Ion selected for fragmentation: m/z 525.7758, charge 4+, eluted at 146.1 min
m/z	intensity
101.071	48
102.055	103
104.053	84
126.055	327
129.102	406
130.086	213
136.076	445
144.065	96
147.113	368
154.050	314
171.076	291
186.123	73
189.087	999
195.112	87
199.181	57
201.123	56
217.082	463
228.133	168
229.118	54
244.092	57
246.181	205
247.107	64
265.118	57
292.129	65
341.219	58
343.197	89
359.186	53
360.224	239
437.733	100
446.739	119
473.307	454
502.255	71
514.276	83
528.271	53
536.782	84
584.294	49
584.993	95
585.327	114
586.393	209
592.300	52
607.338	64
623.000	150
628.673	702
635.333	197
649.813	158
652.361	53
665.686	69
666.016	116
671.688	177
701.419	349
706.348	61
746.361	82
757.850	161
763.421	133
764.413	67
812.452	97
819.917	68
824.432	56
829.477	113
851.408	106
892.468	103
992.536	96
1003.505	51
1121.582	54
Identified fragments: 189.087 (a(2)) | 628.673 (y(15)^3+) | 217.082 (b(2)) | 473.307 (y(4)) | 136.076 (immonium Y) | 129.102 (y(1)-H2O) | 147.113 (y(1)) | 701.419 (y(6)) | 360.224 (y(3)) | 130.086 (y(1)-NH3) | 586.393 (y(5)) | 246.181 (y(2)) | 671.688 (y(16)^3+) | 228.133 (internal LN) | 757.850 (b(12)^2+) | 763.421 (y(12)^2+) | 585.327 (y(14)^3+ isotope) | 829.477 (y(7)) | 851.408 (b(7)) | 102.055 (immonium E) | 812.452 (y(7)-NH3) | 992.536 (y(8)) | 584.993 (y(14)^3+) | 343.197 (y(3)-NH3) | 104.053 (immonium M) | 292.129 (internal YQ) | 341.219 (internal LLN) | 244.092 (internal QD) | 201.123 (internal DL-CO) | 1121.582 (y(9)) | 229.118 (internal DL) | 359.186 (internal MAR) | 101.071 (immonium Q)
Top candidate: SEMARYLKEYQDLLNVK, very strong
Modified residues: none; Formula: C93H150N24O29S; Precursor error: +0.9 ppm; Cleavages seen: 14 of 16; Protein: Neurofilament light polypeptide (NEFL, P07196); Residues: 363-379; Organism: Homo sapiens; Observed mass: 2099.074 Da

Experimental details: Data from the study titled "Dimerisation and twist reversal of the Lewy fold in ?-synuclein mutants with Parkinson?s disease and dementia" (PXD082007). The sample under study is from Homo sapiens. Enzyme: trypsin. Peptide fragmentation: HCD.